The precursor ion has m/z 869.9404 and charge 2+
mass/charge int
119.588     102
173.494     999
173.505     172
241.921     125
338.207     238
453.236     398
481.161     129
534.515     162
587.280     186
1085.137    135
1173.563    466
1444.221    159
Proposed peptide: [Gln->pyro-Glu]-QLLDLPLDTDLENEK
Posterior probability: 60%
Matched peaks: 1173.56 [y(10)], 453.24 [b(4)], 338.21 [b(3)], 587.28 [y(10)²⁺]

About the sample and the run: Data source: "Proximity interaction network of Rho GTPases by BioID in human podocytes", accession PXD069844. The sample was obtained from Homo sapiens. BioID proximity labelling in immortalized human podocytes with BirA-tagged RhoA, Rac1 and Cdc42 baits. Baits cover wild-type, nucleotide-free and constitutively active forms to map interactors of each nucleotide state. Experimental condition: material: immortalized podocytes, streptavidin pulldown. Proteolysis was carried out with trypsin. Spectra from Orbitrap Fusion.